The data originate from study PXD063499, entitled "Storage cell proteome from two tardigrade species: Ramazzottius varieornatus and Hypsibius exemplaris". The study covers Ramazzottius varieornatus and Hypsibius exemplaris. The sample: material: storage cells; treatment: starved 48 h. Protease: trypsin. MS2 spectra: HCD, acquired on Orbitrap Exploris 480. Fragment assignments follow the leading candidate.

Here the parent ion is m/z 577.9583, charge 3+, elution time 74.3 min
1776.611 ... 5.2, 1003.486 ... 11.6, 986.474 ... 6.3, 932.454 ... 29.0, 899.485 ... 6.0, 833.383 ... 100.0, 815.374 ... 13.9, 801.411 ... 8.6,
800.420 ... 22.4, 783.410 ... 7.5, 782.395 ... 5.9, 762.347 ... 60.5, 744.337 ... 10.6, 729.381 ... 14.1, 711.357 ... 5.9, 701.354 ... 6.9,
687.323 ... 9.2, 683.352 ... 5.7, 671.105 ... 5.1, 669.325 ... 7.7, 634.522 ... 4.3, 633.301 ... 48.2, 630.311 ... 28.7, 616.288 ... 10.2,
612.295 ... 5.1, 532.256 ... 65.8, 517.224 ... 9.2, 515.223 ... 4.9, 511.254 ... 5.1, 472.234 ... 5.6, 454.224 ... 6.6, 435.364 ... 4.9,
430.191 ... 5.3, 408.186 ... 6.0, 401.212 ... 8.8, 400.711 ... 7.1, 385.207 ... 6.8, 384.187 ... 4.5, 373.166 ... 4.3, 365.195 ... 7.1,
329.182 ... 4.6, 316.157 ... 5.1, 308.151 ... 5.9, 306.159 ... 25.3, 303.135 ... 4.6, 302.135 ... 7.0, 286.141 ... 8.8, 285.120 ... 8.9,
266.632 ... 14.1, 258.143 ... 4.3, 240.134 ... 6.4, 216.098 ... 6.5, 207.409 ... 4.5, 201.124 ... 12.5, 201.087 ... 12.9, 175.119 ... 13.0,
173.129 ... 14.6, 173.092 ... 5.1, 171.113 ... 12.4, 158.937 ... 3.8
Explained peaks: 175.12 [y1+ +R], 306.16 [y2+ +M], 532.26 [y4+ +PE], 266.63 [y4++], 633.30 [y5+ +T], 762.35 [y6+ +E], 833.38 [y7+ +A], 932.45 [y8+ +V], 1003.49 [y9+ +A], 511.25 [y15+++], 201.12 [b2+ +IS], 258.14 [b3+ +G], 329.18 [b4+ +A], 630.31 [b7+ +SVD], 729.38 [b8+ +V], 800.42 [b9+ +A], 899.49 [b10+ +V], 308.15 [y5-H2O++], 744.34 [y6-H2O+], 373.17 [y6-NH3++], 815.37 [y7-H2O+], 408.19 [y7-H2O++], 240.13 [b3-H2O+], 612.30 [b7-H2O+], 173.13 [a2+], 171.11 [VA internal], 173.09 [AE-CO internal], 201.09 [AE internal], 216.10 [SGA internal], 286.14 [DVA internal], 302.14 [SVD internal], 385.21 [VDVA internal]
Sequence: ISGASVDVAVAETPEMR
ID confidence: 99%
Could also be: -
Modified residues: none | Chemical formula: C72H122N20O27S | Calculated monoisotopic mass: 1730.8509 Da | Cleavages seen: 12 of 16 | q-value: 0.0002 | Source protein: CAHS6 (RvY_01096-1, A0A1D1UM97) | Species: Ramazzottius varieornatus | Neutral mass: 1730.853 Da